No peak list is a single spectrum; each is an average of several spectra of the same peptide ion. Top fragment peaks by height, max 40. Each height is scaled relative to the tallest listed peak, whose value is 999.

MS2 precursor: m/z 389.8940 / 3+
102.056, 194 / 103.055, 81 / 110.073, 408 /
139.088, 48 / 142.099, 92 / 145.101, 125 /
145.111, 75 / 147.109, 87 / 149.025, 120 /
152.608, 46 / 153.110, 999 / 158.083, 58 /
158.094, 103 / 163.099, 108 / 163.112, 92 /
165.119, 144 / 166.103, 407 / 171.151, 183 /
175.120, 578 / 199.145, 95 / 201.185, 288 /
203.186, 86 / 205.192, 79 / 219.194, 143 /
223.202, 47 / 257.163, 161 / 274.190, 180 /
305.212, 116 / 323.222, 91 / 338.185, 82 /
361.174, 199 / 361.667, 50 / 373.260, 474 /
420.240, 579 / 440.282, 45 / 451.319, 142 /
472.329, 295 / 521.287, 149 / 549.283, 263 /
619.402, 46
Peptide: [iTRAQ8plex]-DEFVVVR
ID confidence: 0.99
Calculated mass: 1166.6602 Da
Bond coverage: 6 of 6
Source protein: Respiratory nitrate reductase 1 alpha chain (narG, P09152)
Position in protein: 1220-1226
Peak annotations: 102.056: E immonium, 158.094: y1-NH3, 175.120: y1, 257.163: y2-NH3, 274.190: y2, 305.212: tag ion, 373.260: y3, 420.240: b1, 472.329: y4, 521.287: a2, 549.283: b2, 619.402: y5

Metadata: Sample source (organism): Escherichia coli. The fragments were produced by HCD.